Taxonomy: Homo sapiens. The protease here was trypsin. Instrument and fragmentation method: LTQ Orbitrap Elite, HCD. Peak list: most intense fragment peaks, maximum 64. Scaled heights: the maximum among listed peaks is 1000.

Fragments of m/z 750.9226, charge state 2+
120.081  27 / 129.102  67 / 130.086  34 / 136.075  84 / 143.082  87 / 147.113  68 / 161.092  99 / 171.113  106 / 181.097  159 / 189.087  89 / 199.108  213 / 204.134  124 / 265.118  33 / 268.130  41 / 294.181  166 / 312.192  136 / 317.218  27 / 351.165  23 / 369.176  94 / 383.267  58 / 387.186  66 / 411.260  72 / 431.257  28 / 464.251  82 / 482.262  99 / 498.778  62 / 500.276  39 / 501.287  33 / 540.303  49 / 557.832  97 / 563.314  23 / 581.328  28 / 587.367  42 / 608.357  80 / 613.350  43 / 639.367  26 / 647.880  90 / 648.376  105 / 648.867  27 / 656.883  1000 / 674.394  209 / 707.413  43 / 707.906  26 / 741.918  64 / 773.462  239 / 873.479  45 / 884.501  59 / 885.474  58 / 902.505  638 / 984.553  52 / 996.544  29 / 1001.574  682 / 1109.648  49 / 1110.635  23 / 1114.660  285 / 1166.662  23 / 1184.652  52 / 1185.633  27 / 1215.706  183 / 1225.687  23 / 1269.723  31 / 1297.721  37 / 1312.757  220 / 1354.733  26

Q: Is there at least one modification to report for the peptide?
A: Modifications to report: none.

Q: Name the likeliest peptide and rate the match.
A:
1. STPTLVEVSRNLGK (99%)

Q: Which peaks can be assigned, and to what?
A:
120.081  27 n/a / 129.102  67 y1-H2O / 130.086  34 y1-NH3 / 136.075  84 n/a / 143.082  87 n/a / 147.113  68 y1 / 161.092  99 a2 / 171.113  106 int LG / 181.097  159 int TP-H2O / 189.087  89 b2 / 199.108  213 int TP / 204.134  124 y2 / 265.118  33 n/a / 268.130  41 b3-H2O / 294.181  166 int PTL-H2O / 312.192  136 int PTL / 317.218  27 y3 / 351.165  23 n/a / 369.176  94 b4-H2O / 383.267  58 n/a / 387.186  66 b4 / 411.260  72 int PTLV / 431.257  28 y4 / 464.251  82 n/a / 482.262  99 b5-H2O / 498.778  62 n/a / 500.276  39 b5 / 501.287  33 y9^2 / 540.303  49 int PTLVE / 557.832  97 y10^2 / 563.314  23 n/a / 581.328  28 b6-H2O / 587.367  42 y5 / 608.357  80 y11^2 / 613.350  43 n/a / 639.367  26 int PTLVEV / 647.880  90 y12-H2O^2 / 648.376  105 y12-NH3^2 / 648.867  27 n/a / 656.883  1000 y12^2 / 674.394  209 y6 / 707.413  43 y13^2 / 707.906  26 n/a / 741.918  64 p-H2O^2 / 773.462  239 y7 / 873.479  45 n/a / 884.501  59 y8-H2O / 885.474  58 y8-NH3 / 902.505  638 y8 / 984.553  52 y9-NH3 / 996.544  29 n/a / 1001.574  682 y9 / 1109.648  49 n/a / 1110.635  23 n/a / 1114.660  285 y10 / 1166.662  23 n/a / 1184.652  52 n/a / 1185.633  27 n/a / 1215.706  183 y11 / 1225.687  23 n/a / 1269.723  31 a12 / 1297.721  37 b12 / 1312.757  220 y12 / 1354.733  26 b13

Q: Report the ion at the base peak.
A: At m/z 656.883 the ion is y12^2, which denotes the last 12 residues (PTLVEVSRNLGK), charge 2+.

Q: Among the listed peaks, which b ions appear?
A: b2, b4, b5, b12 and b13.